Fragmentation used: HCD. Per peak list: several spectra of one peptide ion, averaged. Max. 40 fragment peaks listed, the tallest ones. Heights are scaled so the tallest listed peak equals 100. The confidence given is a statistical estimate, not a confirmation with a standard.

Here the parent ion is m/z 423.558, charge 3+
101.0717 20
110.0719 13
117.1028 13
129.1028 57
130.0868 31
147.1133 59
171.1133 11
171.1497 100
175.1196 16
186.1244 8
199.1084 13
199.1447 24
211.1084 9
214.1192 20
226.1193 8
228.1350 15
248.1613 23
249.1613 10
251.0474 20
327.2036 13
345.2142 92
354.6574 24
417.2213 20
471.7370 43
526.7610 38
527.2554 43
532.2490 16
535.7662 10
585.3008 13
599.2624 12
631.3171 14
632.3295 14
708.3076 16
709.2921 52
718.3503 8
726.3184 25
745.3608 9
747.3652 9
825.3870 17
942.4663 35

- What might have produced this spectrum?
  VVQPDRNDPTK
Confidence: 99%
Lower-ranked matches: none close

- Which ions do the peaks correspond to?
  101.0717 imm. Q; 129.1028 y1-18; 130.0868 y1-17; 147.1133 y1; 171.1133 internal PT-28; 171.1497 a2; 199.1084 internal PT; 199.1447 b2; 226.1193 internal QP; 228.1350 internal VQ; 248.1613 y2; 249.1613 y2 13C; 327.2036 b3; 345.2142 y3; 471.7370 y8^2+; 526.7610 y9-18^2+; 527.2554 y9-17^2+; 535.7662 y9^2+; 585.3008 y10^2+; 942.4663 y8